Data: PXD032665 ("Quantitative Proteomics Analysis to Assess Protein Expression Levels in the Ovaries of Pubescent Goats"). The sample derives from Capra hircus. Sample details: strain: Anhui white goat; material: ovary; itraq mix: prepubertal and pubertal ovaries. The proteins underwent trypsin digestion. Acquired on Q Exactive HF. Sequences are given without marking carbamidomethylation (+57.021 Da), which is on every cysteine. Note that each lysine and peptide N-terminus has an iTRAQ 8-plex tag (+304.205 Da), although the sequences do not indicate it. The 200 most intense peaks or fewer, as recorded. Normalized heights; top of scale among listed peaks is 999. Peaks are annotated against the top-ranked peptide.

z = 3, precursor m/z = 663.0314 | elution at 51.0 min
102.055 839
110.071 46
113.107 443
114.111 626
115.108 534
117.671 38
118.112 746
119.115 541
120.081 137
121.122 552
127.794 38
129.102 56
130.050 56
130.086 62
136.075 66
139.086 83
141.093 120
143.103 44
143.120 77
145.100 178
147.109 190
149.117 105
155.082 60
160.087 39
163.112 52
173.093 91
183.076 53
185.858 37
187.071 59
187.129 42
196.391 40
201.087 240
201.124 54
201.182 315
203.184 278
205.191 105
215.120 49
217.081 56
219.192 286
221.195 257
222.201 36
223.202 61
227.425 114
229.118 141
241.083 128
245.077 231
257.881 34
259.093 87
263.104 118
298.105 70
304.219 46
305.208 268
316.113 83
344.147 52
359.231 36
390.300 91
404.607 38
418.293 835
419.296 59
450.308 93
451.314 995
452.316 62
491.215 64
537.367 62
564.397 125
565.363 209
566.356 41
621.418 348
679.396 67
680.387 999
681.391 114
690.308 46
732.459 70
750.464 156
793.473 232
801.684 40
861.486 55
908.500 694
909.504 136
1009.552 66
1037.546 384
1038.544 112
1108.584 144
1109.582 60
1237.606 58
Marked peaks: 451.314 = y1+, 564.397 = y2+, 621.418 = y3+, 750.464 = y4+, 418.293 = b1+, 565.363 = b2+, 680.387 = b3+, 793.473 = b4+, 908.500 = b5+, 1037.546 = b6+, 1108.584 = b7+, 1237.606 = b8+, 732.459 = y4-H2O+, 861.486 = y5-H2O+, 390.300 = a1+, 537.367 = a2+, 173.093 = int EA-CO, 183.076 = int EA-H2O, 187.071 = int EG, 201.087 = int EA, 201.124 = int DI-CO, 217.081 = int DE-CO, 229.118 = int DI, 241.083 = int EE-H2O, 245.077 = int DE, 259.093 = int EE, 316.113 = int DEA, 102.055 = immonium E, 113.107 = reporter, 114.111 = reporter, 115.108 = reporter, 118.112 = reporter, 119.115 = reporter, 121.122 = reporter, 419.296 = b1+ 13C, 452.316 = y1+ 13C, 681.391 = b3+ 13C, 909.504 = b5+ 13C, 1038.544 = b6+ 13C, 1109.582 = b7+ 13C
Sequences that fit:
1. IFDIDEAEEGIK (0.99)
PTMs: only the fixed ones
Chemical formula: C75[13C]14H143N19[15N]2O29
Error: -2.4 ppm
Intensity explained: 74%
Backbone bonds with an ion: 11 of 11
Stretches of unproven order: none